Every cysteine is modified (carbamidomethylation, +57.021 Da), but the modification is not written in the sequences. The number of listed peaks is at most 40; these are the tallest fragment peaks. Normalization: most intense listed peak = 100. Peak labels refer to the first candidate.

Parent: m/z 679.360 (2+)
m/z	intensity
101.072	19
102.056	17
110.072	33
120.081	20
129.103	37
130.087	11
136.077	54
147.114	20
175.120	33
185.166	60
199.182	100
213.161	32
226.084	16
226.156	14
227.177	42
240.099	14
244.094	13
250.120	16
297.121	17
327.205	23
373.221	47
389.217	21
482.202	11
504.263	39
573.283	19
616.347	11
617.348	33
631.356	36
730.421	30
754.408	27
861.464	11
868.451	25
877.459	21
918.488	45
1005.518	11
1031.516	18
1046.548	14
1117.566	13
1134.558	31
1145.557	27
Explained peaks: [(110.072, "H immonium"), (136.077, "Y immonium"), (175.120, "y1"), (185.166, "a2"), (213.161, "b2"), (327.205, "b3"), (373.221, "y3"), (504.263, "y4"), (573.283, "y9++"), (617.348, "y5"), (754.408, "y6"), (868.451, "y7"), (1031.516, "y8"), (1145.557, "y9")]
Likeliest peptide: LVNYNHLMPTR (confidence 99%)
Formula: C60H96N18O16S; Intensity explained: 44%; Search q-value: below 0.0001; Protein: Large ribosomal subunit protein eL27 (RPL27A, A0A1D8PFG4); Protein positions: 74-84; Order not fixed by the main ion series: L1-V2, P9-T10

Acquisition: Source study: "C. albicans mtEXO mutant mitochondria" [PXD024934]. The sample is from Candida albicans. Sample conditions: material: isolated mitochondria; extract: FASP trypsin digest. Digestion of the proteins employed trypsin. Mass spectrometer: LTQ Orbitrap Elite. Fragmentation method: HCD.